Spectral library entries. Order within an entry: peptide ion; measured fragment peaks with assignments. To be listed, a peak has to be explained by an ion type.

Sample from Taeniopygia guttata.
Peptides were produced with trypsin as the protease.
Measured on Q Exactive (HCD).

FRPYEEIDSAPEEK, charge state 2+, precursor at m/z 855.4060
[120.081,13%] imm. F|[129.102,100%] y1-H2O|
[130.086,29%] y1-NH3|[136.076,10%] imm. Y|
[147.113,55%] y1|[199.108,7%] PE-CO internal|
[227.103,23%] PE internal|[258.144,42%] y2-H2O|
[276.156,44%] y2|[287.150,27%] b2-NH3|
[304.177,14%] b2|[356.148,24%] PEE internal|
[484.244,8%] y4-H2O|[502.250,87%] y4|
[660.324,9%] y6|[775.335,6%] y7|
[822.376,11%] b6|[1050.493,39%] b8|
[1137.520,7%] b9|[1208.555,51%] b10|
[1406.625,10%] y12|[1434.674,14%] b12|
[1563.709,9%] b13
Match confidence: 99%

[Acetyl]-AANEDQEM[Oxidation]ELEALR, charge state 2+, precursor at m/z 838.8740
[158.092,9%] y1-NH3|[175.119,100%] y1|
[185.093,46%] b2|[288.202,32%] y2|
[299.135,19%] b3|[315.129,21%] ANE internal|
[359.239,64%] y3|[488.282,55%] y4|
[601.363,20%] y5|[730.404,11%] y6|
[877.437,25%] y7|[942.487,10%] y8-CH4SO|
[1006.482,28%] y8|[1070.541,11%] y9-CH4SO|
[1134.547,7%] y9|[1185.575,22%] y10-CH4SO|
[1249.579,34%] y10|[1378.604,8%] y11
Match confidence: 99%

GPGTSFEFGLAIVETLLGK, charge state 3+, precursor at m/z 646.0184
[147.113,9%] y1|[155.082,6%] b2|
[157.134,31%] LA-CO internal|[185.128,12%] LA internal|
[185.164,20%] IV-CO internal|[186.124,9%] y2-H2O|
[199.179,3%] LL-CO internal|[201.124,10%] VE-CO internal|
[204.134,52%] y2|[213.159,11%] IV internal|
[215.139,8%] TL internal|[227.175,6%] LL internal|
[229.117,12%] VE internal|[295.139,6%] b4-H2O|
[312.155,10%] VET-H2O internal|[313.151,3%] b4|
[317.218,42%] y3|[326.171,13%] ETL-H2O internal|
[328.223,6%] TLL internal|[330.167,13%] VET internal|
[344.183,11%] ETL internal|[430.305,11%] y4|
[443.250,11%] IVET internal|[457.267,7%] ETLL internal|
[531.349,34%] y5|[619.271,3%] PGTSFE internal|
[642.380,8%] y6-H2O|[658.285,6%] b7-H2O|
[660.393,68%] y6|[676.291,12%] b7|
[759.461,100%] y7|[823.356,3%] b8|
[862.374,22%] b9-H2O|[872.544,33%] y8|
[880.385,31%] b9|[943.582,23%] y9|
[975.457,15%] b10-H2O|[993.463,21%] b10|
[1036.509,3%] a11|[1046.491,18%] b11-H2O|
[1064.508,28%] b11|[1177.583,7%] b12
Match confidence: 99%

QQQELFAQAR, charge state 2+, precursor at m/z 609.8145
[86.097,100%] imm. L/I|[101.071,54%] a1|
[102.055,9%] imm. E|[120.081,31%] imm. F|
[175.120,61%] y1|[239.113,33%] b2-H2O|
[240.097,34%] b2-NH3|[258.108,13%] QE internal|
[445.249,35%] y4|[497.197,15%] b4-NH3|
[592.322,48%] y5|[600.807,13%] parent-H2O^2|
[705.401,32%] y6|[834.440,32%] y7|
[962.506,36%] y8
Match confidence: 99%